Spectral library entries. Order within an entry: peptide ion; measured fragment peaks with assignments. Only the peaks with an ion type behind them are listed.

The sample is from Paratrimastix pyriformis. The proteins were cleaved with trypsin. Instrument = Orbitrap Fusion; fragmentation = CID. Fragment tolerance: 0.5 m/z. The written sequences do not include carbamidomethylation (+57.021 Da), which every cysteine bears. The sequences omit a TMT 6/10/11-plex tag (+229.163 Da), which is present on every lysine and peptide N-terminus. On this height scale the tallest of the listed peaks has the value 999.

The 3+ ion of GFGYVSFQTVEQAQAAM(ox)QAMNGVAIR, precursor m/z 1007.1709
<peaks>
288.25|114 = y2
359.28|999 = y3
360.37|128 = y3 isotope
458.29|127 = y4
515.30|350 = y5
516.27|86 = y5 isotope
612.34|115 = y6-NH3
629.36|306 = y6
630.29|130 = y6 isotope
753.37|143 = b5
754.53|43 = b5 isotope
760.32|144 = y7
761.41|64 = y7 isotope
831.42|131 = y8
922.38|493 = b15²⁺
957.40|123 = b16²⁺
959.49|179 = y9
960.32|58 = y9 isotope
987.52|77 = b7
1090.61|89 = y20²⁺
1188.64|681 = a9
</peaks>
Certainty: 0.99

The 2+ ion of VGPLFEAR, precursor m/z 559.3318
<peaks>
175.17|62 = y1
229.24|60 = y2-NH3
246.26|616 = y2
301.31|78 = a1
329.24|141 = b1
386.38|82 = b2
550.24|78 = p-H2O²⁺
596.37|157 = b4
732.45|79 = y6
743.43|158 = b5
744.48|14 = b5 isotope
789.42|344 = y7
790.53|11 = y7 isotope
872.60|999 = b6
943.61|142 = b7
</peaks>
Certainty: 0.99

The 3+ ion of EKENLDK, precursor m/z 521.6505
<peaks>
376.30|557 = y1
377.17|59 = y1 isotope
423.31|398 = b3²⁺
480.44|510 = b4²⁺
491.43|331 = y2
492.36|100 = y2 isotope
515.88|877 = p-H2O³⁺
536.94|164 = b5²⁺
594.45|999 = b6²⁺
603.32|268 = y6²⁺
716.45|48 = b2
718.17|198 = y4
</peaks>
Certainty: 0.99

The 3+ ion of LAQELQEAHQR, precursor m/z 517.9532
<peaks>
175.10|56 = y1
220.71|58 = y3²⁺
286.18|26 = y2-NH3
303.23|197 = y2
311.86|82 = y5-H2O²⁺
320.72|34 = y5²⁺
336.31|141 = b4²⁺
343.27|52 = b1
384.76|72 = y6²⁺
392.93|153 = b5²⁺
414.34|149 = b2
415.31|27 = b2 isotope
440.25|281 = y3
441.39|357 = y7²⁺
456.94|29 = b6²⁺
511.29|329 = y4
542.35|253 = b3
543.35|45 = b3 isotope
625.51|217 = b9²⁺
640.31|487 = y5
641.37|165 = y5 isotope
654.43|33 = b4-NH3
671.37|999 = b4
672.43|272 = b4 isotope
689.62|176 = b10²⁺
751.32|112 = y6-NH3
752.49|35 = y6-NH3 isotope
768.31|393 = y6
769.37|165 = y6 isotope
784.43|298 = b5
785.60|121 = b5 isotope
881.53|45 = y7
882.40|30 = y7 isotope
912.47|61 = b6
1112.68|56 = b8
1113.75|31 = b8 isotope
</peaks>
Certainty: 0.99